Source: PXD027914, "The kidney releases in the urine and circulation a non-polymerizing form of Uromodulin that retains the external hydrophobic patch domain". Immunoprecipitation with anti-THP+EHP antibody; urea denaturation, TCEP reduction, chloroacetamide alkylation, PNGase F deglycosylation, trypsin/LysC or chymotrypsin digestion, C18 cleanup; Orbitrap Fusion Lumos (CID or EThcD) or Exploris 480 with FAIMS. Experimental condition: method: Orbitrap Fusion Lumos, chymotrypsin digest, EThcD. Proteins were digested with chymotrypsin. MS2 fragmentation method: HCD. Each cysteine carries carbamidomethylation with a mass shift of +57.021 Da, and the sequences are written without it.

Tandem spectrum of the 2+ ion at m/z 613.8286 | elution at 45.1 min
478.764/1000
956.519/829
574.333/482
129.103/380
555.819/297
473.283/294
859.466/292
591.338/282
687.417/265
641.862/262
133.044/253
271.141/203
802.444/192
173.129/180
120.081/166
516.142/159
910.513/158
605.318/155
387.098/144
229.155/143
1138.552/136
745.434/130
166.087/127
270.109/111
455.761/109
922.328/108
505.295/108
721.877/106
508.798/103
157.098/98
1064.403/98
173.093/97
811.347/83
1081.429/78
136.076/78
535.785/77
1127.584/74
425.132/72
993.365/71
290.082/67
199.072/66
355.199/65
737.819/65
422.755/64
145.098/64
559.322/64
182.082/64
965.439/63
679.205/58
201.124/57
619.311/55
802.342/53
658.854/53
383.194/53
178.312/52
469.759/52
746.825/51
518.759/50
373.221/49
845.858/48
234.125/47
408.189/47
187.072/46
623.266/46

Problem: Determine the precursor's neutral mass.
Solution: Taking the proton mass 1.00728 off the m/z and then multiplying by 2 gives 1225.643 Da.

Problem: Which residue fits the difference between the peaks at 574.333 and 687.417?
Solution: The gap equals 113.084 and corresponds to leucine or isoleucine (L/I), which has a residue mass of 113.084.

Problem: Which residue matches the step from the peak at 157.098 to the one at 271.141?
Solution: The difference is 114.043, which corresponds to asparagine (N), residue mass 114.043.

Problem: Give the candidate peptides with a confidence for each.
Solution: VGNPGN(deam)ITGARGL 0.99

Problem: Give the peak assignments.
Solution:
mz,ion
129.103,a2
157.098,b2
270.109,int(PGN(deam))
271.141,b3
383.194,int(PGN(deam)I)
408.189,b5-NH3
469.759,y10-H2O(2+)
473.283,y5
478.764,y10(2+)
535.785,y11(2+)
574.333,y6
605.318,prec-NH3(2+)
687.417,y7
802.444,y8
859.466,y9
956.519,y10
1127.584,y12

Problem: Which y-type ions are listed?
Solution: y5, y6, y7, y8, y9, y10, y11 and y12.

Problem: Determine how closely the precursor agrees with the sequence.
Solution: The mass error is +0.9 ppm, as the calculated m/z is 613.8280.